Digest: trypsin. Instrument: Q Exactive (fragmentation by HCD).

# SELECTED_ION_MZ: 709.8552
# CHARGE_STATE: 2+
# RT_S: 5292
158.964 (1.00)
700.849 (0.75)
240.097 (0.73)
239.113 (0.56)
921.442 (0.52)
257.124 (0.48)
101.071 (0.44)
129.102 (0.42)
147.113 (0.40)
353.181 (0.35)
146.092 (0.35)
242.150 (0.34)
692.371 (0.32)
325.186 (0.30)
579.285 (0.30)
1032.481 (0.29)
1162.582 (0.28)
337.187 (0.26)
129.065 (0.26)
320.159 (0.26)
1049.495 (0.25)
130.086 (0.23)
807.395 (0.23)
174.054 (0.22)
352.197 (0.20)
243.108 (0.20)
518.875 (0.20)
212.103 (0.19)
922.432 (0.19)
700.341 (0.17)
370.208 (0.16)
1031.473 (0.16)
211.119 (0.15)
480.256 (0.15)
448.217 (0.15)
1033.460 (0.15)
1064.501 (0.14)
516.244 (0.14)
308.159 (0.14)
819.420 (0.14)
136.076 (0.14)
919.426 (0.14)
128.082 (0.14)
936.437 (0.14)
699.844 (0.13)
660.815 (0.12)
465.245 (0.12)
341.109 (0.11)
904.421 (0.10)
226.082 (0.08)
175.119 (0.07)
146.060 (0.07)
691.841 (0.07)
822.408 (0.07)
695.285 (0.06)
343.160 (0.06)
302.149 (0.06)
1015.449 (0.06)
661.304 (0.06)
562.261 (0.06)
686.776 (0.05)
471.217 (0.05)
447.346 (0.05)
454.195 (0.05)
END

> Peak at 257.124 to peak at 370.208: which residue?
Observed difference: 113.084. Matching residue: leucine or isoleucine (L/I). Residue mass: 113.084.

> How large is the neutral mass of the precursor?
Evaluating 2 × (m/z − 1.00728) gives 1417.696 Da.

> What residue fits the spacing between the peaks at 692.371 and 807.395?
The step is 115.024; aspartate (D) has residue mass 115.027 and matches it.

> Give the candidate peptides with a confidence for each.
QQIQNDLNQW(kyn)K
Conf.: very likely

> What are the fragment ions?
147.113 y1 +K; 337.187 y2 +W(kyn); 465.245 y3 +Q; 579.285 y4 +N; 692.371 y5 +L; 807.395 y6 +D; 921.442 y7 +N; 1049.495 y8 +Q; 1162.582 y9 +I; 257.124 b2 +QQ; 370.208 b3 +I; 129.102 y1-H2O; 130.086 y1-NH3; 320.159 y2-NH3; 448.217 y3-NH3; 562.261 y4-NH3; 904.421 y7-NH3; 1032.481 y8-NH3; 516.244 y8-H2O++; 239.113 b2-H2O; 240.097 b2-NH3; 352.197 b3-H2O; 353.181 b3-NH3; 480.256 b4-H2O; 822.408 b7-H2O; 1064.501 b9-H2O; 101.071 a1; 700.849 p-H2O++; 242.150 int(QI); 243.108 int(QN); 343.160 int(NDL); 471.217 int(IQND)

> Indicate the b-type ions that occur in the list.
b2 and b3.